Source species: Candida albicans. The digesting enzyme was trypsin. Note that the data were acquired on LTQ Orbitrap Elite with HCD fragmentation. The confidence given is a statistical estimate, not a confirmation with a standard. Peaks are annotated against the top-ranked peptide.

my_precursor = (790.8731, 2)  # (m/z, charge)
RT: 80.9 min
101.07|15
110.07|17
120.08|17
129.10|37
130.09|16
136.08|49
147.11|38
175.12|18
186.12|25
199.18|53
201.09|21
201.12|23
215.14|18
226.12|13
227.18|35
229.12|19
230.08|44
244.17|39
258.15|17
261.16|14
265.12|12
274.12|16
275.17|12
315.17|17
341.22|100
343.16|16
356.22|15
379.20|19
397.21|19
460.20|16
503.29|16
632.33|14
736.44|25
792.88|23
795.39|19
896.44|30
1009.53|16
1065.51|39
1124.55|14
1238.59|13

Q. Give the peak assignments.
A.
* 147.11 = y1
* 275.17 = y2
* 503.29 = y4
* 632.33 = y5
* 795.39 = y6
* 896.44 = y7
* 1009.53 = y8
* 1124.55 = y9
* 1238.59 = y10
* 230.08 = b3
* 343.16 = b4
* 129.10 = y1-H2O
* 130.09 = y1-NH3
* 258.15 = y2-NH3
* 315.17 = a4
* 101.07 = imm(Q)
* 136.08 = imm(Y)

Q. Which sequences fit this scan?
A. GGDLNDLTYEDLQK - 0.90

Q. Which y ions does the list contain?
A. y1, y2, y4, y5, y6, y7, y8, y9 and y10.

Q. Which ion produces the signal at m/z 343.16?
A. The ion b4 accounts for m/z 343.16: the first 4 residues (GGDL), charge 1+.

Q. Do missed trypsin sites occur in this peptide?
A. Zero.